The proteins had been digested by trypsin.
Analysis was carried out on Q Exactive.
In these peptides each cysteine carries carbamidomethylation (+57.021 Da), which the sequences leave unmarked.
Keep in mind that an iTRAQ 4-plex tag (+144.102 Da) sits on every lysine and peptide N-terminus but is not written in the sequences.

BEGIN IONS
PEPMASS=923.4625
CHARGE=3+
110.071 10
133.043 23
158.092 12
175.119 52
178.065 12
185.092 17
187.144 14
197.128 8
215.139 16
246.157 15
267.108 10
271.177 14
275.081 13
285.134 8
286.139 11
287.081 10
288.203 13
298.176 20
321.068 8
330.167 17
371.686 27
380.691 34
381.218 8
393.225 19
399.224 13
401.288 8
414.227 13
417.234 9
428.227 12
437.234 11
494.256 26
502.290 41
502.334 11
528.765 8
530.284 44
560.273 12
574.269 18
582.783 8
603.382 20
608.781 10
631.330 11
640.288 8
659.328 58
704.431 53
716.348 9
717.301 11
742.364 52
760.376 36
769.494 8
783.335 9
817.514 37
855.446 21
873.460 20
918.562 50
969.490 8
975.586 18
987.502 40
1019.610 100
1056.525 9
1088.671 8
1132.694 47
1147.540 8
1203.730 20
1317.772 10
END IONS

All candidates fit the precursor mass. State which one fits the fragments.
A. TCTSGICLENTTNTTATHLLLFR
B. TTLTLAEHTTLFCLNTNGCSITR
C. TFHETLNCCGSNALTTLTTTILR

(C)

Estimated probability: 0.99
Fragment matches: 175.119 is y_1, 288.203 is y_2, 401.288 is y_3, 502.334 is y_4, 603.382 is y_5, 704.431 is y_6, 817.514 is y_7, 918.562 is y_8, 1019.610 is y_9, 1132.694 is y_10, 1203.730 is y_11, 1317.772 is y_12, 246.157 is b_1, 393.225 is b_2, 530.284 is b_3, 659.328 is b_4, 330.167 is b_4²⁺, 760.376 is b_5, 380.691 is b_5²⁺, 873.460 is b_6, 437.234 is b_6²⁺, 987.502 is b_7, 494.256 is b_7²⁺, 1147.540 is b_8, 574.269 is b_8²⁺, 783.335 is b_12²⁺, 158.092 is y_1-NH3, 271.177 is y_2-NH3, 742.364 is b_5-H2O, 371.686 is b_5-H2O²⁺, 855.446 is b_6-H2O, 428.227 is b_6-H2O²⁺, 969.490 is b_7-H2O, 717.301 is b_11-H2O²⁺, 502.290 is a_3, 631.330 is a_4, 187.144 is int. TL-CO, 197.128 is int. TL-H2O, 215.139 is int. TL, 267.108 is int. HE, 275.081 is int. NC, 285.134 is int. FH, 321.068 is int. CC, 417.234 is int. TTLT, 110.071 is imm H, 133.043 is imm C(cam)